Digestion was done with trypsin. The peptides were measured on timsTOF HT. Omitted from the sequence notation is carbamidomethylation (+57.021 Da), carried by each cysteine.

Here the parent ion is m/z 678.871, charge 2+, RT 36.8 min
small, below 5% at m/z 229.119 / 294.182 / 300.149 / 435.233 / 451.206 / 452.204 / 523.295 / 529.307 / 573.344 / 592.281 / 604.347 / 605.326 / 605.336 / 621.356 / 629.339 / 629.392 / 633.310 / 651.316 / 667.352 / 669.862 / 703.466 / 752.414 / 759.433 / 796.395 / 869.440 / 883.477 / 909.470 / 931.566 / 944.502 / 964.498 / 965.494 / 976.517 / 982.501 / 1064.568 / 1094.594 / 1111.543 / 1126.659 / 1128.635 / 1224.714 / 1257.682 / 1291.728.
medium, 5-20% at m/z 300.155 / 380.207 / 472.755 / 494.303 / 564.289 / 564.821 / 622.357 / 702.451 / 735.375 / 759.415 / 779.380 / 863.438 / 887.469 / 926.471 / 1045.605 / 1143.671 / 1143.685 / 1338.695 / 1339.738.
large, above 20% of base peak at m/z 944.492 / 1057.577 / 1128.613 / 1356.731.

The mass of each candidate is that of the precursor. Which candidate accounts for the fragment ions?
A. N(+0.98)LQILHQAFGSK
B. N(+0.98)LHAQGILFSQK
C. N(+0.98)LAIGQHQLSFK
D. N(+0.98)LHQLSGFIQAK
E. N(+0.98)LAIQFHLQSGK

Answer: C (N(+0.98)LAIGQHQLSFK).

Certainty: 99%
Peak annotations: p = 1356.731, y8 = 944.492, y9 = 1057.577, y10 = 1128.613, y6 = 759.415, y5 = 622.357, b3 = 300.155, y6++ = 380.207, y4 = 494.303, y8-H2O = 926.471, b8 = 863.438, y7 = 887.469, y8++ = 472.755, b7 = 735.375, y10++ = 564.821, b9 = 976.517, p-H2O++ = 669.862, y7-H2O++ = 435.233, y5-NH3 = 605.326, b2 = 229.119, y2 = 294.182, y11++ = 621.356, y5-H2O = 604.347, int. GQHQ = 451.206